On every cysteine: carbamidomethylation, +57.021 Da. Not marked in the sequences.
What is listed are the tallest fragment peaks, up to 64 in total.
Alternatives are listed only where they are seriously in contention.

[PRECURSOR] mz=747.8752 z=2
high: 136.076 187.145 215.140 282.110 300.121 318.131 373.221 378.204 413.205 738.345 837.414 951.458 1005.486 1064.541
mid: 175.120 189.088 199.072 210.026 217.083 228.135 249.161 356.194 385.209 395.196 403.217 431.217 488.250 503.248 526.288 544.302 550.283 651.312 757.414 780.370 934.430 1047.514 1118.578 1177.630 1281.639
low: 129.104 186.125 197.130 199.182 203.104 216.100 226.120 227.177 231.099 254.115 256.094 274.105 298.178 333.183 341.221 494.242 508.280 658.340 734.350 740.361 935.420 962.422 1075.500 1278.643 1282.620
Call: DTTILNVSYDPTR
Reliability: 50%
Other possibilities: DTTLLNVSYDPTR (confidence 50%)
Observed mass: 1493.736 Da
Fragment ions (best match): Y immonium at 136.08, y1 at 175.12, int TI-CO at 187.15, a2 at 189.09, int TI-H2O at 197.13, b2-H2O at 199.07, int IL-CO at 199.18, int TT at 203.10, int TI at 215.14, b2 at 217.08, int IL at 227.18, int LN at 228.14, b3-H2O at 300.12, b3 at 318.13, int ILN at 341.22, y3-NH3 at 356.19, y3 at 373.22, b4-H2O at 413.21, b4 at 431.22, y4 at 488.25, b5-H2O at 526.29, b5 at 544.30, y5 at 651.31, b6 at 658.34, y6 at 738.35, b7 at 757.41, y7 at 837.41, y8-NH3 at 934.43, y8 at 951.46, y9-NH3 at 1047.51, y9 at 1064.54, y10 at 1177.63

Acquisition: Enzyme used for proteolysis: trypsin. Spectra were acquired on Q Exactive.